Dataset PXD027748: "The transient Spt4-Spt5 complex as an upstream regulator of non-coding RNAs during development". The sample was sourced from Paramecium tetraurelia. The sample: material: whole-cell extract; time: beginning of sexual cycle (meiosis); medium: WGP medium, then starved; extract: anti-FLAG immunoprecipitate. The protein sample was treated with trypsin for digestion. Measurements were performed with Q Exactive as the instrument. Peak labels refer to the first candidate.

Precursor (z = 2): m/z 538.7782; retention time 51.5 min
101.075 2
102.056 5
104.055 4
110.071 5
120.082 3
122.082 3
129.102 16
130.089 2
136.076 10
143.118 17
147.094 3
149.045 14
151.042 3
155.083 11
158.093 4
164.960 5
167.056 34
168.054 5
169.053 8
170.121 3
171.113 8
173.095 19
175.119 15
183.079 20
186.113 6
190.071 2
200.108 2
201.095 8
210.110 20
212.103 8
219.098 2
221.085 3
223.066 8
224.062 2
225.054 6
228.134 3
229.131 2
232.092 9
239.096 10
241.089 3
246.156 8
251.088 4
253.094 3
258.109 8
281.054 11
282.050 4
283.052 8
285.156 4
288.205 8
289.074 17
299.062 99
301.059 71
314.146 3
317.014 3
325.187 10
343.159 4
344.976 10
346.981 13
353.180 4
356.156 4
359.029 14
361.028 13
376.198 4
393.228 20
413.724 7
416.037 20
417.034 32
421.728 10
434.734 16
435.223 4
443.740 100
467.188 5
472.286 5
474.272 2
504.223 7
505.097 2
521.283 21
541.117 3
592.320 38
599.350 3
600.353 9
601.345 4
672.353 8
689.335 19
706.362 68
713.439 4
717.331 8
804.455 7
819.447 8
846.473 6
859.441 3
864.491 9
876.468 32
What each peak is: 175.119: y1 +R | 246.156: y2 +A | 393.228: y3 +F | 521.283: y4 +Q | 592.320: y5 +A | 706.362: y6 +N | 819.447: y7 +L | 876.468: y8 +G | 258.109: b3 +EAG | 158.093: y1-NH3 | 229.131: y2-NH3 | 376.198: y3-NH3 | 689.335: y6-NH3 | 859.441: y8-NH3 | 183.079: b2-H2O | 353.180: b4-H2O | 102.056: a1 | 285.156: internal-GLN | 314.146: internal-NAQ | 120.082: imm. F
Possible identities:
1. EAGLNAQFAR: 99%
Modifications: none
Molecular formula: C46H73N15O15
Error: +0.7 ppm
Explained intensity: 26%
Bond coverage: 8 of 9
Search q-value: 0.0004
Residues whose order the peaks leave open: E1-A2